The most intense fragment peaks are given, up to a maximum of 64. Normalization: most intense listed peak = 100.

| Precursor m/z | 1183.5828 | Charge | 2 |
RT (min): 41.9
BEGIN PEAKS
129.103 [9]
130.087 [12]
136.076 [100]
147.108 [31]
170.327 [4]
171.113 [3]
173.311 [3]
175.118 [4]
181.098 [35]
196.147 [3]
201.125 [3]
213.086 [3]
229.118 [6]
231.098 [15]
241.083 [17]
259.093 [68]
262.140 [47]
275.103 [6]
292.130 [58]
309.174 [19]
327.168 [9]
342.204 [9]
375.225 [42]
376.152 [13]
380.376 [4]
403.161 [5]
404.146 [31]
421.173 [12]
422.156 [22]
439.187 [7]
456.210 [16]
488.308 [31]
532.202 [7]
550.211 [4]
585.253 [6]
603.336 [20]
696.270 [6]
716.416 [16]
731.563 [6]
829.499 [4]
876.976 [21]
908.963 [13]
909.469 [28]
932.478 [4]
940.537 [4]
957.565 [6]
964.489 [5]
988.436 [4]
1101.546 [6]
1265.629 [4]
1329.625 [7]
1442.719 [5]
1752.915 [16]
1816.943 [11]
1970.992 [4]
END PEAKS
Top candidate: EEYQPTQEEM(ox)KQILDILDK 99%
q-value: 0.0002
From protein: DNA-directed RNA polymerase subunit Rpo4 (rpo4, Q8U216)
Residues: 99-117
Precursor neutral mass: 2365.151 Da
Order not fixed by the main ion series: P5-K11, D18-K19
Matched peaks: 129.103 is y1-18 | 130.087 is y1-17 | 136.076 is immonium Y | 201.125 is int LD-28 | 229.118 is int LD | 231.098 is a2 | 241.083 is b2-18 | 259.093 is b2 | 262.140 is y2 | 292.130 is int YQ | 327.168 is int QPT | 342.204 is int ILD | 375.225 is y3 | 403.161 is int EYQ-18 | 404.146 is b3-18 | 421.173 is int EYQ | 422.156 is b3 | 456.210 is int PTQE | 488.308 is y4 | 532.202 is b4-18 | 550.211 is b4 | 585.253 is int PTQEE | 603.336 is y5 | 716.416 is y6 | 829.499 is y7 | 876.976 is y15-64^2 | 908.963 is y15^2 | 909.469 is y15^2 M+1 | 940.537 is y8-17 | 957.565 is y8 | 964.489 is y16-17^2 | 1816.943 is y15

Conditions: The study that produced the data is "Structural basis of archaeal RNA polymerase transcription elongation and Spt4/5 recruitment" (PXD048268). Organism(s): Pyrococcus furiosus. Conditions of this sample: material: His-tag affinity eluate from cell lysate; genotype: His-tagged rpoD (RNA polymerase subunit D); treatment: pulldown bait: His-tagged RNA polymerase; time: 12 hours growth; medium: half-strength SME with yeast extract, peptone, pyruvate; setting: 95 °C, anaerobic. The peptides come from proteins digested with trypsin. Which instrument? Q Exactive HF.